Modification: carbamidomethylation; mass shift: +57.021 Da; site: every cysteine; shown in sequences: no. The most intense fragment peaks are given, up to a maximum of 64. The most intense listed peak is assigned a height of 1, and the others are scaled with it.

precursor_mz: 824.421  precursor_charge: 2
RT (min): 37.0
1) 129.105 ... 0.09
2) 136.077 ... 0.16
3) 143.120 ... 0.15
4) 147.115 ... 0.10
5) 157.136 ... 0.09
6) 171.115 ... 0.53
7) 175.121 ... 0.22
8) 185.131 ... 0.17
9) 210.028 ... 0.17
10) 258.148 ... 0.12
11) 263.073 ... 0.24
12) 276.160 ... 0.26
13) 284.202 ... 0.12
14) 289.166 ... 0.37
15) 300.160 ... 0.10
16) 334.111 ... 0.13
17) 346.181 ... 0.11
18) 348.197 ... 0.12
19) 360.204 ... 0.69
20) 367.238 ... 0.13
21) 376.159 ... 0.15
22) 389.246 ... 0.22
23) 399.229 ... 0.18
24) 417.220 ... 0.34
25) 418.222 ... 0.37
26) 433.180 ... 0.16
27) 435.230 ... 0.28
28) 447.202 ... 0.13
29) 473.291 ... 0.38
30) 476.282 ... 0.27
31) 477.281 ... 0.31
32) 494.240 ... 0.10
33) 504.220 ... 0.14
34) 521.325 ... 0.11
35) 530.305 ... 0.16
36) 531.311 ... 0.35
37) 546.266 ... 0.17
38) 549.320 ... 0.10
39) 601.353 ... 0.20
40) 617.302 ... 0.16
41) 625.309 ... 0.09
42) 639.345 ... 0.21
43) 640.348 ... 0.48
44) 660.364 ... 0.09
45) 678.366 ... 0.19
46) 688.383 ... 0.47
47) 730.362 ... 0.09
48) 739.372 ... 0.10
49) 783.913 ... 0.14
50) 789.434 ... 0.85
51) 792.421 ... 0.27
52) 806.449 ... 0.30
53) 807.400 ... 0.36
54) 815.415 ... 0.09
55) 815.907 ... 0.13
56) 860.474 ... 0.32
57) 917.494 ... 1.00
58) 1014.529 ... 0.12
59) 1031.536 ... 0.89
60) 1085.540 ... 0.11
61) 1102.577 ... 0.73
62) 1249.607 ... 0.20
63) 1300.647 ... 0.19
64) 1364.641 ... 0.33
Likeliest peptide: VAIDM[+15.9949]ANGATSQLANR - confident
Monoisotopic mass: 1646.8046 Da; Explained intensity: 62%; From protein: Phosphoglucosamine mutase (glmM, A0A1D2JTH2)
Interpreted peaks: 175.121 [y(1)], 289.166 [y(2)], 360.204 [y(3)], 473.291 [y(4)], 601.353 [y(5)], 688.383 [y(6)], 789.434 [y(7)], 860.474 [y(8)], 917.494 [y(9)], 1031.536 [y(10)], 1102.577 [y(11)], 1249.607 [y(12)], 625.309 [y(12)^2], 1364.641 [y(13)], 739.372 [y(14)^2], 171.115 [b(2)], 284.202 [b(3)], 399.229 [b(4)], 546.266 [b(5)], 617.302 [b(6)], 1085.540 [y(11)-17], 1300.647 [y(13)-64], 730.362 [y(14)-18^2], 143.120 [a(2)], 792.421 [precursor-64^2], 815.415 [precursor-18^2], 815.907 [precursor-17^2], 157.136 [internal AI-28], 185.131 [internal AI], 263.073 [internal DM[+15.9949]], 300.160 [internal AID], 334.111 [internal DM[+15.9949]A], 376.159 [internal IDM[+15.9949]]

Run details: Proteolysis was carried out with trypsin. The measurements used Q Exactive HF-X as the mass spectrometer and HCD for fragmentation.